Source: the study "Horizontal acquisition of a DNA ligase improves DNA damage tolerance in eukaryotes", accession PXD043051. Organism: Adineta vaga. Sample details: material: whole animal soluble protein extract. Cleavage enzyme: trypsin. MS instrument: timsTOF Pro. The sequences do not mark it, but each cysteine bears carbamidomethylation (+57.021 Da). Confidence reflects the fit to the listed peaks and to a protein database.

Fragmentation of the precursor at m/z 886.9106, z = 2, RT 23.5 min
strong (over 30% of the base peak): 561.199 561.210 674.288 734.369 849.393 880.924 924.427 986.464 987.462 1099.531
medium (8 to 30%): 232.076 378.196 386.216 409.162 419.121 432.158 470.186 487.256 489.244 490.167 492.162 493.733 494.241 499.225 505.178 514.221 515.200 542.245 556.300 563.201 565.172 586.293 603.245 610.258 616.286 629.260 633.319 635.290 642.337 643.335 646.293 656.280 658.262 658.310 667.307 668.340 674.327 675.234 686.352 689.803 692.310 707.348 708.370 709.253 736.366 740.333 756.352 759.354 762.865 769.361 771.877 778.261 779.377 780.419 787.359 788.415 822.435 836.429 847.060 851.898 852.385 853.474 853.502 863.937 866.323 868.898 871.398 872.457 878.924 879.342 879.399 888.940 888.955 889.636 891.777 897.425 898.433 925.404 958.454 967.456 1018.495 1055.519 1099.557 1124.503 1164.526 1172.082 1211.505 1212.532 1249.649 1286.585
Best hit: ACEEAIIHDTQQTEK
ID confidence: 99%
Molecular formula: C72H117N21O29S | Calculated mass: 1771.8047 Da | Precursor mass error: +1.1 ppm | Matched intensity: 33% | Bonds covered: 8 of 14 | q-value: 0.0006 | Neutral mass: 1771.807 Da | Order not shown by the fragments: A1-C2, Q11-K15
Annotation:
| m/z | ion |
|---|---|
| 633.32 | y5 |
| 734.37 | y6 |
| 849.39 | y7 |
| 986.46 | y8 |
| 493.73 | y8++ |
| 1099.53 | y9 |
| 642.34 | y11++ |
| 232.08 | b2 |
| 490.17 | b4 |
| 561.20 | b5 |
| 674.29 | b6 |
| 787.36 | b7 |
| 924.43 | b8 |
| 487.26 | y4-H2O |
| 616.29 | y5-NH3 |
| 762.87 | y13-NH3++ |
| 656.28 | b6-H2O |
| 769.36 | b7-H2O |
| 689.80 | b12-H2O++ |
| 740.33 | b13-H2O++ |
| 646.29 | a6 |
| 419.12 | int CEE |